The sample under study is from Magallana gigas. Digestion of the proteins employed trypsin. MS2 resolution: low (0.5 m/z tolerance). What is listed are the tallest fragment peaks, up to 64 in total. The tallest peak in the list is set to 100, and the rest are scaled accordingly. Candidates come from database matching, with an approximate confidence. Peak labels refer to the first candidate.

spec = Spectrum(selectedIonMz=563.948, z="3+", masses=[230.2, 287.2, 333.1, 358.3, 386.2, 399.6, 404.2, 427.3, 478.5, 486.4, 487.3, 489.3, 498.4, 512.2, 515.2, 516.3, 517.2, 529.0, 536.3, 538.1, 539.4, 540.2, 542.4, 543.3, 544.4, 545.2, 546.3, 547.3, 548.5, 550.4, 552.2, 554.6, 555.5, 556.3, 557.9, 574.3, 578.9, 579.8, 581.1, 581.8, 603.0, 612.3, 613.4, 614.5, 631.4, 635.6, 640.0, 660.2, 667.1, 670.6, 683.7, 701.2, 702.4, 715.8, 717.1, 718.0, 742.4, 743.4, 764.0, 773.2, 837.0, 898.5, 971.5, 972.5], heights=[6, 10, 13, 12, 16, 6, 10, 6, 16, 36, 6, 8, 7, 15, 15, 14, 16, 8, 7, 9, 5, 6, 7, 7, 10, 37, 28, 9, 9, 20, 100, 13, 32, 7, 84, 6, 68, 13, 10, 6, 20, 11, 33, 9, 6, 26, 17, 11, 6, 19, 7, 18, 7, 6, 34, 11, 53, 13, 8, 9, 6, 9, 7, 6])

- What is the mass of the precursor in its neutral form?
  M = (m/z − 1.00728) × 3 = 1688.822 Da.

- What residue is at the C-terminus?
  Lysine (K).

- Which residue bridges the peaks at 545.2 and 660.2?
  Gap 115.0: aspartate (D), residue mass 115.0.

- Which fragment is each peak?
  y3 333.1; y5 545.2; y6 660.2; y7 773.2; y9 971.5; y9^2+ 486.4; y10^2+ 550.4; y11^2+ 578.9; y12^2+ 635.6; y13^2+ 717.1; y13^3+ 478.5; b3-17 404.2; b4-17 517.2; b5-17 574.3; b12-18^2+ 670.6; a2 230.2; precursor-18^3+ 557.9

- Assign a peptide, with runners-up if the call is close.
    QEYLGKPTIDPDADK	99%

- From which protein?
  B box-type domain-containing protein (A0A8W8MF18), residues 548 to 562; the same sequence is also encoded elsewhere (other genes: 9).